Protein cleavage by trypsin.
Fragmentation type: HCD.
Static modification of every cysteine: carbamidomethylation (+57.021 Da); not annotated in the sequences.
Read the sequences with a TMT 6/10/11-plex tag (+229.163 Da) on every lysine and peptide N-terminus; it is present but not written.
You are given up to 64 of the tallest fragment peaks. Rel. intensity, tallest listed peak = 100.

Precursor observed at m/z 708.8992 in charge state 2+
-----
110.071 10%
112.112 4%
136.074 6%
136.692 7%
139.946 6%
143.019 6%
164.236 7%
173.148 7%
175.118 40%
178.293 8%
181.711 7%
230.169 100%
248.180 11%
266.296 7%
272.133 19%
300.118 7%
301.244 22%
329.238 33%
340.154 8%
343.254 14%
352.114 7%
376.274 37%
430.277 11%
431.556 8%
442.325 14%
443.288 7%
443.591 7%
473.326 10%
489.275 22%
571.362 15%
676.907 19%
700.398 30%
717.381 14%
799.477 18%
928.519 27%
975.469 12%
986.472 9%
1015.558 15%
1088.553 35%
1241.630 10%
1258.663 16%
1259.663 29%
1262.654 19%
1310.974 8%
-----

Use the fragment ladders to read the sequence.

Since the precursor at m/z 708.8992 has charge 2+, its neutral mass is 1415.784 Da.

y ladder, read from the C-terminal end, beginning with water plus a proton (19.018):
y1 175.118: +156.100 = R
y(n) 489.275: +314.157 = possibly Q + W
y(n) 717.381: +228.106 = possibly D + L/I, or E + V, or M + P
y(n) 975.469: +258.088 = tentatively E + E
y(n) 1088.553: +113.084 = L/I
From the last y ion to the intact peptide (MH+): 328.24 = V with the terminal +229.16

b-ion series, N-terminus onward, starting at 1.007 (a proton):
b1 329.238: +328.231 = V with the terminal +229.16
b2 442.325: +113.087 = L/I
b3 571.362: +129.037 = E
b4 700.398: +129.036 = E
b5 799.477: +99.079 = V
b6 928.519: +129.042 = E
b7 1015.558: +87.039 = S
Subtracting water and the last b ion from MH+: 383.22 = a gap, left open

b 1015.558 plus y 175.118 differs from the neutral mass plus two protons by 227.12 = possibly A + R, or L/I + N, or Q + V

That gives VLEEVES(227.12 Da)R; these steps do not settle the rest. I and L are not distinguished.

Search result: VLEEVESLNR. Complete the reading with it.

227.12: LN, 227.127 by calculation
Whole peptide: calculated 1415.782 Da, measured 1415.784.

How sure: very high, 99%
Annotation: 230.169 -> whole tag, 175.118 -> y1, 1088.553 -> y9, 329.238 -> b1, 700.398 -> b4, 928.519 -> b6, 301.244 -> a1, 489.275 -> y4, 272.133 -> y2-NH3, 799.477 -> b5, 571.362 -> b3, 1015.558 -> b7, 442.325 -> b2, 717.381 -> y6, 975.469 -> y8